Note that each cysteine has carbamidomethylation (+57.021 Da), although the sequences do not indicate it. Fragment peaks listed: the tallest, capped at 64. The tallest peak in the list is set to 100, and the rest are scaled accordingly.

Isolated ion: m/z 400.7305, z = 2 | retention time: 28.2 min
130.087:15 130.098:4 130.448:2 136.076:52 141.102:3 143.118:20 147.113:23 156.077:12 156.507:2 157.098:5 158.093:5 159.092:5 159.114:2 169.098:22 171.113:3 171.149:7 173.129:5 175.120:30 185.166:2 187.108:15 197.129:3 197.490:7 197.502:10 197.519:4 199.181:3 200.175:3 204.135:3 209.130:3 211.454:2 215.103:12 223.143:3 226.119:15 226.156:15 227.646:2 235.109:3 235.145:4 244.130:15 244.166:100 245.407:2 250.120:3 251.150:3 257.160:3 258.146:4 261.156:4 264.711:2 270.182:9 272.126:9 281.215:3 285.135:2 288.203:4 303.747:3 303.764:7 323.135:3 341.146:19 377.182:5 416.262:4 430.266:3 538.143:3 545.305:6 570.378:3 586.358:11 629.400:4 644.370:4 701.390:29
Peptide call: VDGVSVPK
ID confidence: very high, 99%
Could also be: none in contention
Molecular formula: C35H61N9O12
Calculated monoisotopic mass: 799.4440 Da
Error: +3.1 ppm
Intensity explained: 42%
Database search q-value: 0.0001
Taxon: Equus caballus
Precursor neutral mass: 799.446 Da
Order not fixed by the main ion series: S5-V6
Fragment annotation:
m/z 130.087: y1-NH3
m/z 147.113: y1
m/z 187.108: a2
m/z 215.103: b2
m/z 226.156: y2-H2O
m/z 244.130: a3
m/z 244.166: y2
m/z 272.126: b3
m/z 430.266: y4
m/z 586.358: y6
m/z 701.390: y7

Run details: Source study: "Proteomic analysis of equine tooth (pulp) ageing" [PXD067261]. Organism(s): Equus caballus. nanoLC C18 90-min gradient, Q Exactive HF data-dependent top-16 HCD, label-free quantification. Sample conditions: material: dental pulp of cheek tooth; extract: guanidine hydrochloride extract. Proteins were proteolysed with trypsin. Measurements were performed with Q Exactive HF as the instrument.